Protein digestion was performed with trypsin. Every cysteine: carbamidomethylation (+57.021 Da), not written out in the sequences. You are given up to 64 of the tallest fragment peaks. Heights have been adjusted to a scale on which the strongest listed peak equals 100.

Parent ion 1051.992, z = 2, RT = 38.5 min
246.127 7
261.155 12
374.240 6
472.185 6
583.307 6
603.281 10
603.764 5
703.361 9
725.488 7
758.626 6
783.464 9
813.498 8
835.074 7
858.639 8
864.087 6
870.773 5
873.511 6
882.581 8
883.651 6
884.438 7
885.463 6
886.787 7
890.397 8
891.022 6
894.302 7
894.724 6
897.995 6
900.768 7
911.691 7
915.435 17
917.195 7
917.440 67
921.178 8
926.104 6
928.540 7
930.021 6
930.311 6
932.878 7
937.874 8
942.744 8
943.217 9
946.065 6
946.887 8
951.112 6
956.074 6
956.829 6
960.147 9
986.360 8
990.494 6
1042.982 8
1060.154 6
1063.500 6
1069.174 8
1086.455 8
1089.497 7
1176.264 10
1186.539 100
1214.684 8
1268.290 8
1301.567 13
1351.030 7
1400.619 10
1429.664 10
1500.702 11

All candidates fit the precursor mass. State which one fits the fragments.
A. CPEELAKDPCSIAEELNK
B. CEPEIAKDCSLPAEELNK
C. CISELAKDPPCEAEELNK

C fits best.

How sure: high, 99%
Assigned peaks: a2 (246.127) | y2 (261.155) | y3 (374.240) | b4-H2O (472.185) | b5 (603.281) | y6 (703.361) | y16++ (915.435) | b8 (917.440) | parent-H2O++ (1042.982) | y9 (1089.497) | y10 (1186.539) | y11 (1301.567) | b12 (1400.619) | y12 (1429.664) | y13 (1500.702)